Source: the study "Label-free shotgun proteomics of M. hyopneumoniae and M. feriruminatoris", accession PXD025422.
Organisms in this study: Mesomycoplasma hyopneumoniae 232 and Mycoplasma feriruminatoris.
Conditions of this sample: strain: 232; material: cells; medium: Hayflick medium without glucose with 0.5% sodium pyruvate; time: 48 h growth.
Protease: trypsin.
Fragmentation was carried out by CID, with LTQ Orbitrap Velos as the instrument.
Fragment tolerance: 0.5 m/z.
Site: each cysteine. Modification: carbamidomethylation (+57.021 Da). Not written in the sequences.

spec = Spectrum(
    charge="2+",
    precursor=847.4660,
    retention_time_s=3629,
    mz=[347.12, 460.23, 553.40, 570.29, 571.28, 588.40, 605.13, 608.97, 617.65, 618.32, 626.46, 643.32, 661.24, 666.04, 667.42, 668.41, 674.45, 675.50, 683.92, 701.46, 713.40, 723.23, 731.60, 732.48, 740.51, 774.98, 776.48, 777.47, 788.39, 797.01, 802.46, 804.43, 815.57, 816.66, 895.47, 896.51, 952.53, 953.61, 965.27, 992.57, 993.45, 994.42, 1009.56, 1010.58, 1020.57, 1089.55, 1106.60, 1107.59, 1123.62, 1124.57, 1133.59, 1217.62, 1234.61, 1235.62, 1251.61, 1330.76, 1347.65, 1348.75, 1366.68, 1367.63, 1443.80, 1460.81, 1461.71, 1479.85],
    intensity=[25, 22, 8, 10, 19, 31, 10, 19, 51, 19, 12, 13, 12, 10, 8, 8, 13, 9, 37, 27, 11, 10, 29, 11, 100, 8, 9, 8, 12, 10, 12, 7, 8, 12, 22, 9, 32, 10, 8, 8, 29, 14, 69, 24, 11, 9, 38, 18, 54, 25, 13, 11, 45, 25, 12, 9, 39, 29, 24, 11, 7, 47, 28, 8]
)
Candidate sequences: {"TLLDQNGGGHIQIISK": "99%"}
PTMs: none
Mass error: +0.9 ppm
Bonds covered: 13 of 15
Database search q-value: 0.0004
Protein: Pyruvate kinase (pyk, Q601E7)
Location: 215-230
Fragment matches: {"y_3+": 347.12, "y_4+": 460.23, "y_5-H2O+": 570.29, "b_5+": 571.28, "y_5+": 588.40, "y_12++": 626.46, "b_6-H2O+": 667.42, "b_13++": 674.45, "y_13++": 683.92, "y_6+": 701.46, "y_14++": 740.51, "y_15++": 797.01, "y_8+": 895.47, "y_8+ 13C": 896.51, "y_9+": 952.53, "y_9+ 13C": 953.61, "y_10-NH3+": 992.57, "b_10+": 993.45, "b_10+ 13C": 994.42, "y_10+": 1009.56, "y_10+ 13C": 1010.58, "b_11-NH3+": 1089.55, "b_11+": 1106.60, "b_11+ 13C": 1107.59, "y_11+": 1123.62, "y_11+ 13C": 1124.57, "b_12-NH3+": 1217.62, "b_12+": 1234.61, "b_12+ 13C": 1235.62, "y_12+": 1251.61, "b_13+": 1347.65, "b_13+ 13C": 1348.75, "y_13+": 1366.68, "y_13+ 13C": 1367.63, "b_14-NH3+": 1443.80, "b_14+": 1460.81, "b_14+ 13C": 1461.71, "y_14+": 1479.85}